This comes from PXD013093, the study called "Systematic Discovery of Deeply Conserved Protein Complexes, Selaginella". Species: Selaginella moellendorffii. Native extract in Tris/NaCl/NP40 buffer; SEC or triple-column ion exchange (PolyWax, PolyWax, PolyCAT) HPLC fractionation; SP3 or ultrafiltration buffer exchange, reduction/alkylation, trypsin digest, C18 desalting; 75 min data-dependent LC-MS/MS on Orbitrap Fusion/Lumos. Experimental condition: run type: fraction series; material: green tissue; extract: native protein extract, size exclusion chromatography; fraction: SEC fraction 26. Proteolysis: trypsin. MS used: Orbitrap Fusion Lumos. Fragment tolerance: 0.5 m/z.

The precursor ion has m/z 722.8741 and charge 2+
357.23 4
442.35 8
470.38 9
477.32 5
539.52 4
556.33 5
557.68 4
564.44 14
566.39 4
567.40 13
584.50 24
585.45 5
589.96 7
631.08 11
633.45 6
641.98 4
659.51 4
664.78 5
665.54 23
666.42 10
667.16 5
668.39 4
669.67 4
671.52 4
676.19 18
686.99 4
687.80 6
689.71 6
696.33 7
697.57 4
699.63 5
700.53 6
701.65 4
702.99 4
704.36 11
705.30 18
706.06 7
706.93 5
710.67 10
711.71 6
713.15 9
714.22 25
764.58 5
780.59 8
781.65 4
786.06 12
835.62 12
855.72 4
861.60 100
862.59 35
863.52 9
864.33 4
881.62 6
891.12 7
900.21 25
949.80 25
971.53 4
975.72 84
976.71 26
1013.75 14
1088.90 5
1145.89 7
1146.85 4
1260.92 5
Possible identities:
- IADGINPVTSNSTR: 99%
Formula: C59H101N19O23 | Calculated monoisotopic mass: 1443.7318 Da | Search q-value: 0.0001 | Neutral mass: 1443.734 Da | Order not fixed by the main ion series: I1-A2, D3-G4, N11-R14
Matched peaks: 357.23 -> b4, 442.35 -> a5, 470.38 -> b5, 477.32 -> y4, 564.44 -> y5, 566.39 -> b6-H2O, 567.40 -> b6-NH3, 584.50 -> b6, 585.45 -> b6 iso1, 631.08 -> y12²⁺, 665.54 -> y6, 666.42 -> y6 iso1, 714.22 -> precursor-H2O²⁺, 764.58 -> y7, 780.59 -> b8, 781.65 -> b8 iso1, 861.60 -> y8, 862.59 -> y8 iso1, 881.62 -> b9, 975.72 -> y9, 976.71 -> y9 iso1